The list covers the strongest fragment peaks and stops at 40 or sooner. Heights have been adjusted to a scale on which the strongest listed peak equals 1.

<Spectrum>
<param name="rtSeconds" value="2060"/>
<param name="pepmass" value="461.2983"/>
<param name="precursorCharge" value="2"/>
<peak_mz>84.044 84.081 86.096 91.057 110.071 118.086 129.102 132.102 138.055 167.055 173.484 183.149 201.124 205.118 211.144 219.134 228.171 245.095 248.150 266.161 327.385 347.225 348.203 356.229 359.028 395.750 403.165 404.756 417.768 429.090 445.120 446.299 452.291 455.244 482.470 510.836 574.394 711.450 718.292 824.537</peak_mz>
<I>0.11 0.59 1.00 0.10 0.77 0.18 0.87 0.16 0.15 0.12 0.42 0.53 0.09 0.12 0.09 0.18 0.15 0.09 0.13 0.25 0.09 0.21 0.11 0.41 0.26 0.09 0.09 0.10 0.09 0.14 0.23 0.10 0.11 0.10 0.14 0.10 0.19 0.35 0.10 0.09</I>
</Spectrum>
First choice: PLHKVKSL (almost certain)
Mods: none
Explained intensity: 59%
Backbone bonds with an ion: 7 of 7
Observed mass: 920.582 Da
Order taken from the database: none
Marked peaks:
| m/z | ion |
|---|---|
| 84.08 | imm(K-NH3) |
| 86.10 | imm(L/I) |
| 110.07 | imm(H) |
| 132.10 | y1 |
| 183.15 | a2 |
| 201.12 | y2-H2O |
| 211.14 | b2 |
| 219.13 | y2 |
| 228.17 | internal KV |
| 266.16 | internal HK |
| 347.23 | y3 |
| 348.20 | b3 |
| 356.23 | y6++ |
| 395.75 | b7++ |
| 446.30 | y4 |
| 452.29 | p-H2O++ |
| 574.39 | y5 |
| 711.45 | y6 |
| 824.54 | y7 |

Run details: Sampled organism(s): Homo sapiens. Recorded for this sample: run type: fraction series; strain: SK-N-MC expressing HLA-A*02:01; material: cells; health: Ewing sarcoma; treatment: interferon gamma; dose: 100 IU/mL; time: 24 h; extract: HLA class I peptides (bb7.2 immunoprecipitation); fraction: 6. Protease: none. Instrument used: Orbitrap Fusion. Fragmentation used: HCD.